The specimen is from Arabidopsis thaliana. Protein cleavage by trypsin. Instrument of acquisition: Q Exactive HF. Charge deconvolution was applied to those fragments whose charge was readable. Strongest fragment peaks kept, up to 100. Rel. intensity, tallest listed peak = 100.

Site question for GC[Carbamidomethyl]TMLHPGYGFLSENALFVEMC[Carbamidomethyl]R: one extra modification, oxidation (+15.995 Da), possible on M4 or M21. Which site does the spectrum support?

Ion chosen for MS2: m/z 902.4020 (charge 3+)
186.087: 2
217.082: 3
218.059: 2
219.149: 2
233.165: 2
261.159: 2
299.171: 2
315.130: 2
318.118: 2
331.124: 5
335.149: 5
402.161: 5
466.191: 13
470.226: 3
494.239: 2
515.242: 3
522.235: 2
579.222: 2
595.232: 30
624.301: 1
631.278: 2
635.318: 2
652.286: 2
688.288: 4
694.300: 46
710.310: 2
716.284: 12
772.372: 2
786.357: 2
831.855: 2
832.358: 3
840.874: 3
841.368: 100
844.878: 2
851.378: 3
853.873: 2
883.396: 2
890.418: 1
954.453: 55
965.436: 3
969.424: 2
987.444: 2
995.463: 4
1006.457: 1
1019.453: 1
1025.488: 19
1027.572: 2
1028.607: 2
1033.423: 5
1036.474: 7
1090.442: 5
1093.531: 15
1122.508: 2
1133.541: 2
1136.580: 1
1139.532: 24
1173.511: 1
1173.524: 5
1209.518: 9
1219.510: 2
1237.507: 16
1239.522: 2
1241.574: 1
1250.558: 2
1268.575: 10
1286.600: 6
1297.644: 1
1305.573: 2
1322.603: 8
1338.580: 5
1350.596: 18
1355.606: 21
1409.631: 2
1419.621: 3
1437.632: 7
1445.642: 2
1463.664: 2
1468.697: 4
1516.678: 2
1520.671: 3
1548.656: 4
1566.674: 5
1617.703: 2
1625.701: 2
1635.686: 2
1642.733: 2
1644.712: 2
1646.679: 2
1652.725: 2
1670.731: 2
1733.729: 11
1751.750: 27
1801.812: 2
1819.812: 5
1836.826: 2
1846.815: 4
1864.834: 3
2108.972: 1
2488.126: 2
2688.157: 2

The observation of y5 at 694.300, y6 at 841.368 and y7 at 954.453 is consistent with M4 and inconsistent with M21. Position of the modification: M4. Written out: GC[Carbamidomethyl]TM[Oxidation]LHPGYGFLSENALFVEMC[Carbamidomethyl]R.

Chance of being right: 99%
Peak labels:
y6: 841.368
y7: 954.453
y5: 694.300
y4: 595.232
b16: 1751.750
y9: 1139.532
y11: 1355.606
y8: 1025.488
b12: 1350.596
b11: 1237.507
y3: 466.191
b6: 716.284
b16-H2O: 1733.729
y10: 1268.575
a11: 1209.518
a12: 1322.603
b13: 1437.632
b12-CH4SO: 1286.600
b14: 1566.674
internal SEN: 331.124
internal SENA: 402.161
y11-NH3: 1338.580
y2: 335.149
b10: 1090.442
b9: 1033.423
b17-H2O: 1846.815
a6: 688.288
y17^2: 995.463
b14-H2O: 1548.656
y12: 1468.697
b13-H2O: 1419.621
b17: 1864.834
internal SE: 217.082
b15-H2O^2 13C: 832.358
b15-H2O^2: 831.855
b13-H2O^2: 710.310
internal NAL: 299.171
internal PGYGFL: 635.318
y10-H2O: 1250.558
internal FL-CO: 233.165
internal PGYGF: 522.235
internal ENA: 315.130
b6-CH4SO: 652.286
b2: 218.059
internal FL: 261.159
y22^3: 883.396
y21: 2488.126
internal NA: 186.087
y9-NH3: 1122.508
b11-H2O: 1219.510
b9-CH4SO: 969.424
a13: 1409.631
b5: 579.222
b18^2: 1006.457
y18-H2O: 2108.972
b11-CH4SO: 1173.511